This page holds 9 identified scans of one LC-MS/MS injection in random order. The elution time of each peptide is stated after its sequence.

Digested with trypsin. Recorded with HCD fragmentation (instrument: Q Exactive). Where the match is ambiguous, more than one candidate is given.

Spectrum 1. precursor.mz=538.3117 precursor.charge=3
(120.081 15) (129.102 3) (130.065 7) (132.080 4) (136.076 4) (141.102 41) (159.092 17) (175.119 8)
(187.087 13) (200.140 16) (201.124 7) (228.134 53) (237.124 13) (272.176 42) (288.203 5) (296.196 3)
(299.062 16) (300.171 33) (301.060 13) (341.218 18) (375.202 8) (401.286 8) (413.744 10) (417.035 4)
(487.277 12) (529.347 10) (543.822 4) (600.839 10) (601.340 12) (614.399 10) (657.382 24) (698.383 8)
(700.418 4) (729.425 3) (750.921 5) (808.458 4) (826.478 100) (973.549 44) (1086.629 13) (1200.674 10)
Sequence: IWINIFPDRPLTK - confident
Peaks accounted for: 120.081: F immonium | 129.102: y(1)-H2O | 159.092: W immonium | 200.140: int IN-CO | 228.134: int IN | 272.176: a(2) | 300.171: b(2) | 341.218: int INI | 375.202: int NIF | 413.744: y(7)++ | 487.277: y(8)++ | 543.822: y(9)++ | 600.839: y(10)++ | 601.340: y(10)++ iso1 | 614.399: y(5) | 657.382: y(11)++ | 729.425: y(6) | 826.478: y(7) | 973.549: y(8) | 1086.629: y(9) | 1200.674: y(10)
RT: 77.3 min

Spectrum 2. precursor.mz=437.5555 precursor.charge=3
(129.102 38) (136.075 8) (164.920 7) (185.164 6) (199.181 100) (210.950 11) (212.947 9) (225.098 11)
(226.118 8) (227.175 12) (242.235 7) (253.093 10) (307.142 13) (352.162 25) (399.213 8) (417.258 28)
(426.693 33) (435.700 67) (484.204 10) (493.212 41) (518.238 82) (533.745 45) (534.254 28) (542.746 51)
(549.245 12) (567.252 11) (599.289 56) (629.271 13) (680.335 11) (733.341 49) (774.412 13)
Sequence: LLVDHSQPNC[Carbamidomethyl]K - confident
Peaks accounted for: 129.102: y(1)-H2O | 199.181: a(2) | 225.098: int HS | 226.118: int QP | 227.175: b(2) | 253.093: int DH | 307.142: y(2) | 352.162: int VDH | 426.693: y(7)-H2O++ | 435.700: y(7)++ | 484.204: y(8)-H2O++ | 493.212: y(8)++ | 518.238: y(4) | 533.745: y(9)-H2O++ | 542.746: y(9)++ | 599.289: y(10)++ | 629.271: y(5)-NH3 | 733.341: y(6)
RT: 25.6 min

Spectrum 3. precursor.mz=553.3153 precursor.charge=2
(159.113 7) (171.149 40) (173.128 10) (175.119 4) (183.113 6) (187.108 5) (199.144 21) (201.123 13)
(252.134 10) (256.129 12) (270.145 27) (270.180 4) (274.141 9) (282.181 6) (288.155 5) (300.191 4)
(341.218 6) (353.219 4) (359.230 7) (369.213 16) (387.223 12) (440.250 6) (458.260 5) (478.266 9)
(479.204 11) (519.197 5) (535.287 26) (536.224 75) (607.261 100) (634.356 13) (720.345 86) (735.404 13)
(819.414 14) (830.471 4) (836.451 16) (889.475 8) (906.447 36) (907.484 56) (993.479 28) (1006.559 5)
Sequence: VVATTVGPYAK - confident
Peaks accounted for: 171.149: a(2) | 199.144: b(2) | 201.123: y(2)-NH3 | 256.129: int ATT-H2O | 270.180: b(3) | 274.141: int ATT | 353.219: b(4)-H2O | 478.266: y(4) | 535.287: y(5) | 634.356: y(6) | 735.404: y(7) | 836.451: y(8) | 889.475: y(9)-H2O | 907.484: y(9) | 1006.559: y(10)
Another precursor seems to contribute: ISSVLAGGSC[Carbamidomethyl]R/2 at m/z 553.78, with 175.119: y(1) | 288.155: b(3) | 387.223: b(4) | 479.204: y(4) | 536.224: y(5) | 607.261: y(6) | 720.345: y(7) | 819.414: y(8) | 906.447: y(9) | 993.479: y(10)
RT: 31.9 min

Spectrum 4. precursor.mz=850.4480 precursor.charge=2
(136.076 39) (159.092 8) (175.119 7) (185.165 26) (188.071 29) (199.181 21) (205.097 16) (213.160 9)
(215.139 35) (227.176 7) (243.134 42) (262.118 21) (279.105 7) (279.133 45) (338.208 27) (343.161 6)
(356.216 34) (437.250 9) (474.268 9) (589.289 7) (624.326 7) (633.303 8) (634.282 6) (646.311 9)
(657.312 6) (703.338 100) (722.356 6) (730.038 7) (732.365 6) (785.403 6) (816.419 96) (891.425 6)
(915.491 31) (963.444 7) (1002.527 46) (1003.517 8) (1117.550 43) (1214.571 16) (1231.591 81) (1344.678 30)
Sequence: EILLNDSVIGGDEAVR - confident
Peaks accounted for: 175.119: y(1) | 185.165: int VI-CO | 199.181: int IL-CO | 213.160: int VI | 215.139: a(2) | 227.176: int IL | 243.134: b(2) | 338.208: b(3)-H2O | 343.161: int LND | 356.216: b(3) | 474.268: y(4) | 589.289: y(5) | 646.311: y(6) | 703.338: y(7) | 785.403: b(7) | 816.419: y(8) | 915.491: y(9) | 1002.527: y(10) | 1117.550: y(11) | 1214.571: y(12)-NH3 | 1231.591: y(12) | 1344.678: y(13)
RT: 60.0 min

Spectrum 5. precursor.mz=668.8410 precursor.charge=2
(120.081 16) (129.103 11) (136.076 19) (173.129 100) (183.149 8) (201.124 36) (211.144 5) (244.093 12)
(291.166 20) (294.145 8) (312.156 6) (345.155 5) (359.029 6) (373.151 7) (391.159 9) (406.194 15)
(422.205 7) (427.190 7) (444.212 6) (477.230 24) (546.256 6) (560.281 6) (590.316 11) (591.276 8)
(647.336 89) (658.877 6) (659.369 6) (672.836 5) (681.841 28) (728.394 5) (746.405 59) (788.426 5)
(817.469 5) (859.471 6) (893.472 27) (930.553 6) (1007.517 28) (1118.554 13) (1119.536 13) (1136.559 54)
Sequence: TVENFVGLADGSK - confident
Peaks accounted for: 120.081: F immonium | 129.103: y(1)-H2O | 173.129: a(2) | 201.124: b(2) | 244.093: int EN | 291.166: y(3) | 312.156: b(3)-H2O | 373.151: int ENF-H2O | 391.159: int ENF | 406.194: y(4) | 444.212: b(4) | 477.230: y(5) | 590.316: y(6) | 591.276: b(5) | 647.336: y(7) | 728.394: y(8)-H2O | 746.405: y(8) | 893.472: y(9) | 1007.517: y(10) | 1118.554: y(11)-H2O | 1119.536: y(11)-NH3 | 1136.559: y(11)
RT: 53.1 min

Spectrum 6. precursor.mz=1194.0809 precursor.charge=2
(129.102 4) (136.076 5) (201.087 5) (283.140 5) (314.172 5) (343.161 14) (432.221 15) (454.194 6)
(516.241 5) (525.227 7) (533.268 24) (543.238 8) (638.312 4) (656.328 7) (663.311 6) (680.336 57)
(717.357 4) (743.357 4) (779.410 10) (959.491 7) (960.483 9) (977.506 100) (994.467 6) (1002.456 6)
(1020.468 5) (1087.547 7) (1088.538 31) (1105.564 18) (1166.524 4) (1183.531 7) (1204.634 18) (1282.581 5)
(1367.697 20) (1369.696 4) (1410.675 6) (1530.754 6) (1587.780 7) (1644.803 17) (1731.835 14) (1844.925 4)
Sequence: AELGGDLSGGYYVQPTVFTGNNK - confident
Peaks accounted for: 129.102: y(1)-H2O | 136.076: Y immonium | 201.087: b(2) | 314.172: b(3) | 343.161: int LGGD | 432.221: y(4) | 516.241: y(5)-NH3 | 525.227: b(6)-H2O | 533.268: y(5) | 543.238: b(6) | 638.312: b(7)-H2O | 656.328: b(7) | 663.311: y(6)-NH3 | 680.336: y(6) | 743.357: b(8) | 779.410: y(7) | 959.491: y(9)-H2O | 960.483: y(9)-NH3 | 977.506: y(9) | 1002.456: b(11)-H2O | 1020.468: b(11) | 1087.547: y(10)-H2O | 1088.538: y(10)-NH3 | 1105.564: y(10) | 1183.531: b(12) | 1204.634: y(11) | 1367.697: y(12) | 1530.754: y(13) | 1587.780: y(14) | 1644.803: y(15) | 1731.835: y(16) | 1844.925: y(17)
RT: 62.6 min

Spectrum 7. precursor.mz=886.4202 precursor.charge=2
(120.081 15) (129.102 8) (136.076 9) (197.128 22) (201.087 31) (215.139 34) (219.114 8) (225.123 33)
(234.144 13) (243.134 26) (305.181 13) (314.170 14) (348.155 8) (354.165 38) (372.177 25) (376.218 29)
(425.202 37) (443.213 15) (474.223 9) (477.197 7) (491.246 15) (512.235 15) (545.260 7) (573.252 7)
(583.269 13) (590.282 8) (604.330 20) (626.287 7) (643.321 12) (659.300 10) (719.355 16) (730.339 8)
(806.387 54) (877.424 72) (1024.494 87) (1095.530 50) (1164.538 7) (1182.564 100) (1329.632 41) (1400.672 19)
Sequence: ELEAFSAFASDLDAASK - confident
Peaks accounted for: 120.081: F immonium | 129.102: y(1)-H2O | 201.087: int EA | 215.139: a(2) | 219.114: int AF | 225.123: b(2)-H2O | 234.144: y(2) | 243.134: b(2) | 305.181: y(3) | 314.170: int LEA | 348.155: int EAF | 354.165: b(3)-H2O | 372.177: b(3) | 376.218: y(4) | 425.202: b(4)-H2O | 443.213: b(4) | 474.223: y(5)-NH3 | 491.246: y(5) | 583.269: y(12)-NH3++ | 590.282: b(5) | 604.330: y(6) | 659.300: b(6)-H2O | 719.355: y(7) | 730.339: b(7)-H2O | 806.387: y(8) | 877.424: y(9) | 1024.494: y(10) | 1095.530: y(11) | 1182.564: y(12) | 1329.632: y(13) | 1400.672: y(14)
RT: 78.2 min

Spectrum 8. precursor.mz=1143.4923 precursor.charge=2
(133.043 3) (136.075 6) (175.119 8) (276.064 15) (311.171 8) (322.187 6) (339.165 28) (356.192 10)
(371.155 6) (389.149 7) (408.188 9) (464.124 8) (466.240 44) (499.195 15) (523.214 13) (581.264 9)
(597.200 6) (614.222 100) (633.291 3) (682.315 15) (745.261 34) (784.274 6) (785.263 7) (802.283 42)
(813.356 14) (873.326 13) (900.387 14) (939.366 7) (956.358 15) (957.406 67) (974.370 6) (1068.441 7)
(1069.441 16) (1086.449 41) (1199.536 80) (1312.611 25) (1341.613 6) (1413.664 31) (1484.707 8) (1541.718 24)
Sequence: [Gln->pyro-Glu]-QNLC[Carbamidomethyl]DMGATILEGSMTDGSFR - confident
Peaks accounted for: 133.043: C(cam) immonium | 175.119: y(1) | 276.064: int C[Carbamidomethyl]D | 311.171: a(3) | 322.187: y(2) | 339.165: b(3) | 389.149: int LC[Carbamidomethyl]D | 464.124: int C[Carbamidomethyl]DMG | 466.240: y(4) | 499.195: b(4) | 581.264: y(5) | 597.200: b(5)-NH3 | 614.222: b(5) | 682.315: y(6) | 745.261: b(6) | 784.274: b(7)-H2O | 785.263: b(7)-NH3 | 802.283: b(7) | 813.356: y(7) | 873.326: b(8) | 900.387: y(8) | 956.358: b(9)-H2O | 957.406: y(9) | 974.370: b(9) | 1068.441: y(10)-H2O | 1069.441: b(10)-H2O | 1086.449: y(10) | 1199.536: y(11) | 1312.611: y(12) | 1413.664: y(13) | 1484.707: y(14) | 1541.718: y(15)
RT: 79.6 min

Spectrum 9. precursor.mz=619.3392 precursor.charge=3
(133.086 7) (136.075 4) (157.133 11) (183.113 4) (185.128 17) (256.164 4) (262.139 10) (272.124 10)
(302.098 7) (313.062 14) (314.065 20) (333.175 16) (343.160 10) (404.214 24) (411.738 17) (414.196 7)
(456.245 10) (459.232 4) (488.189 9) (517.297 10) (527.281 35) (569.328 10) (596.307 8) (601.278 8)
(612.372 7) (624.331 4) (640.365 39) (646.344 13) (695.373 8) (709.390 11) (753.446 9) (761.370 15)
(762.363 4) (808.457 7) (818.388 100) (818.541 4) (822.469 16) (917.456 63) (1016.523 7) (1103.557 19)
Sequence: LAAAEAILSVVGDELAADK - confident
Peaks accounted for: 157.133: a(2) | 185.128: b(2) | 256.164: b(3) | 262.139: y(2) | 272.124: int AAE | 302.098: int GDE | 333.175: y(3) | 343.160: int AAAE | 404.214: y(4) | 456.245: b(5) | 459.232: y(9)++ | 517.297: y(5) | 527.281: b(6) | 612.372: a(7) | 640.365: b(7) | 646.344: y(6) | 753.446: b(8) | 761.370: y(7) | 818.388: y(8) | 822.469: b(9)-H2O | 917.456: y(9) | 1016.523: y(10) | 1103.557: y(11)
RT: 81.6 min